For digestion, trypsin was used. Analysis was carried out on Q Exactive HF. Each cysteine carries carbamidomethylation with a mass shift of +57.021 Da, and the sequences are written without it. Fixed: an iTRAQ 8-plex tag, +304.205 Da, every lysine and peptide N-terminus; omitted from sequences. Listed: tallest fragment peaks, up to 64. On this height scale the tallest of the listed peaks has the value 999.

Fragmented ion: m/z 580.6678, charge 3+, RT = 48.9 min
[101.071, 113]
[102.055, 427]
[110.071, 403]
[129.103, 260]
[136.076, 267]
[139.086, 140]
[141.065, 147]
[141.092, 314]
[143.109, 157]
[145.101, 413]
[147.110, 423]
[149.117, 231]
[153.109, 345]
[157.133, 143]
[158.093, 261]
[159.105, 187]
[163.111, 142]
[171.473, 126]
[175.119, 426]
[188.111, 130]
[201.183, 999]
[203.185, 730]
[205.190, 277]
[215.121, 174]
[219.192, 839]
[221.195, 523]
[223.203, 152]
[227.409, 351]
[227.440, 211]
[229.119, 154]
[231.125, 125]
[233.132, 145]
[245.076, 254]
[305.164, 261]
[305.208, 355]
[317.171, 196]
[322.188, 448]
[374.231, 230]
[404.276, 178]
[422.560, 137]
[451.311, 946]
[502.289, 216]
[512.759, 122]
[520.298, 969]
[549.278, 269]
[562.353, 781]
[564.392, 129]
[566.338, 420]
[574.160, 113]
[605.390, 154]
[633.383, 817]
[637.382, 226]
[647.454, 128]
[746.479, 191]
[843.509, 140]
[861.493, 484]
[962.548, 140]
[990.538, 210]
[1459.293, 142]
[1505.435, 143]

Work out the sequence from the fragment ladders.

In neutral form, the 3+ precursor at m/z 580.6678 has a mass of 1738.982 Da.

Beginning at water plus a proton (19.018), read the y ions from the C-terminus:
y1 451.311: +432.293 = K(+304.21)
y2 566.338: +115.027 = D
y3 637.382: +71.044 = A
Last y ion to whole peptide (MH+): 1102.61 = residues not identified by this step

Reading the b ions from the N-terminus, with a proton (1.007) as the start:
b2 520.298: +519.291 = possibly N + T, or Q + S, after taking off the terminal +304.21 (order not shown)
b3 633.383: +113.085 = L/I
b4 746.479: +113.096 = L/I
b5 861.493: +115.014 = D
b6 990.538: +129.045 = E

Across the two ladders, b 990.538 to the complement of y 637.382: 113.08 = L/I

These steps get as far as <519.291>LLDELADK, leaving the gaps open. Mass does not tell L from I, so L stands for either.

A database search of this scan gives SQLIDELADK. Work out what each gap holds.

- [+304.2054]-SQ: calculated 519.296, observed 519.291
Whole peptide: calculated 1738.993 Da, measured 1738.982.

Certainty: near certain, 99%
Interpreted peaks: 101.071 (immonium Q), 102.055 (immonium E), 451.311 (y1), 502.289 (b2-H2O), 520.298 (b2), 566.338 (y2), 605.390 (a3), 633.383 (b3), 637.382 (y3), 746.479 (b4), 861.493 (b5), 990.538 (b6)